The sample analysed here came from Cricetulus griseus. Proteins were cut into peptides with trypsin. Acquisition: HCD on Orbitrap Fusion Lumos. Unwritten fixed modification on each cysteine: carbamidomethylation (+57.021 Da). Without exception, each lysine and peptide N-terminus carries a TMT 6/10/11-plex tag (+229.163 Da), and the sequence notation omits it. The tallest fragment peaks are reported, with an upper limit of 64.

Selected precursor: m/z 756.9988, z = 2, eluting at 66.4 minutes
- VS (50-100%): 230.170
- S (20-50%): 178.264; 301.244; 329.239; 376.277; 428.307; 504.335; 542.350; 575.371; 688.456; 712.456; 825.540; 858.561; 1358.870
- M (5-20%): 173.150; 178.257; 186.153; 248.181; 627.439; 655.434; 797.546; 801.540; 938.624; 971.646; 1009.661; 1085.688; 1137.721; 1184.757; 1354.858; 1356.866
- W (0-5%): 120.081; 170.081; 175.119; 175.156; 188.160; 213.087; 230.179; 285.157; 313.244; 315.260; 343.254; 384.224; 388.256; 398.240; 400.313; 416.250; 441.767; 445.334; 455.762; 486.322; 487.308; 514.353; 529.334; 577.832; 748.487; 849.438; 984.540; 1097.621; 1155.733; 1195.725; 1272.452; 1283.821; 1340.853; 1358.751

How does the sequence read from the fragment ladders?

Precursor m/z = 756.9988, charge = 2+, neutral mass = 1511.983 Da.

y ions in order from the C-terminus, measured from water plus a proton (19.018):
y1 376.277: +357.259 = K(+229.16)
y2 504.335: +128.058 = Q
y3 575.371: +71.036 = A
y4 688.456: +113.085 = L/I
y5 801.540: +113.084 = L/I
y6 858.561: +57.021 = G
y7 971.646: +113.085 = L/I
y8 1085.688: +114.042 = N
y9 1184.757: +99.069 = V
From the last y ion up to MH+: 328.23 = V with the terminal +229.16

Reading from the N-terminal end, the b series starts at a proton (1.007):
b1 329.239: +328.232 = V with the terminal +229.16
b2 428.307: +99.068 = V
b3 542.350: +114.043 = N
b4 655.434: +113.084 = L/I
b5 712.456: +57.022 = G
b6 825.540: +113.084 = L/I
b7 938.624: +113.084 = L/I
b8 1009.661: +71.037 = A
b9 1137.721: +128.060 = Q
Subtracting water and the last b ion from MH+: 357.26 = K(+229.16)

Matched peptide: VVNLGILAQK. Calculated mass: 1511.980 Da. Caveat: nothing in these steps tells L from I.

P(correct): 0.99
Annotation:
ion	m/z
tag ion	230.170
int NLG	285.157
a1	301.244
b1	329.239
y1	376.277
int VNLG	384.224
int NLGI	398.240
a2	400.313
b2	428.307
y7^2+	486.322
y2-NH3	487.308
y2	504.335
a3	514.353
b3	542.350
y3	575.371
a4	627.439
b4	655.434
y4	688.456
b5	712.456
p-NH3^2+	748.487
a6	797.546
y5	801.540
b6	825.540
y6	858.561
b7	938.624
y7	971.646
b8	1009.661
y8	1085.688
b9	1137.721
y9	1184.757